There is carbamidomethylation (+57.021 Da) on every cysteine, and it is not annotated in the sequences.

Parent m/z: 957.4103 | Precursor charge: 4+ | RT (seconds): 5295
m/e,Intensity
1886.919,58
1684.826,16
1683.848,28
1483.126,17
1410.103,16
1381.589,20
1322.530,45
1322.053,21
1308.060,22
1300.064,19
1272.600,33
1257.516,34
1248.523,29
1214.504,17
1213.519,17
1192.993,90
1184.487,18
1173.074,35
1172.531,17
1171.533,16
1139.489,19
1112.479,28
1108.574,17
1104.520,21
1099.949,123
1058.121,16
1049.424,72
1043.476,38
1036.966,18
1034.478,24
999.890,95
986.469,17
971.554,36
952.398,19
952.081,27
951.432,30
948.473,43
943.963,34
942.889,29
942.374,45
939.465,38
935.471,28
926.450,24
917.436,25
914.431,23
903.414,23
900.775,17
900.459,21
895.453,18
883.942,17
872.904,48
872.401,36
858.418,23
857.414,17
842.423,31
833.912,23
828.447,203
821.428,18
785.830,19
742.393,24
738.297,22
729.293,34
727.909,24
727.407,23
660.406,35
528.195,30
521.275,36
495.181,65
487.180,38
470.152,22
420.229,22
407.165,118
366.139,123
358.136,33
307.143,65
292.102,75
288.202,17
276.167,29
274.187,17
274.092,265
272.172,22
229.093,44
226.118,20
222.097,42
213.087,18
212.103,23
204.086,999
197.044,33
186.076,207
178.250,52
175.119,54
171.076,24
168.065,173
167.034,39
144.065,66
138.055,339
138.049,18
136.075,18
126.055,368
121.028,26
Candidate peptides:
- LANLTQGEDQYYLR with an N-glycan of about 2143 Da, composition not settled [0.90]
Observed mass: 3825.612 Da
Matched peaks:
* 136.075 = imm. Y
* 138.055 = HexNAc fragment
* 144.065 = HexNAc fragment
* 168.065 = HexNAc-2H2O
* 175.119 = y(1)
* 186.076 = HexNAc-H2O
* 204.086 = HexNAc
* 288.202 = y(2)
* 366.139 = HexHexNAc
* 528.195 = Hex2HexNAc
* 742.393 = y(5)
* 842.423 = Y0^2+
* 857.414 = y(6)
* 943.963 = Y1^2+
* 986.469 = y(7)
* 1043.476 = y(8)
* 1171.533 = y(9)
* 1172.531 = y(9) 13C
* 1272.600 = y(10)
* 1683.848 = Y0
* 1886.919 = Y1

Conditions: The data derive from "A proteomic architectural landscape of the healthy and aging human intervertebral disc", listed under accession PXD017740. Taxon: Homo sapiens. The sample: material: intervertebral disc; extract: 4M guanidine hydrochloride extract, tryptic peptides; fraction: high pH reversed-phase fraction 2. The digesting enzyme was trypsin. Measured on Orbitrap Fusion Lumos (HCD).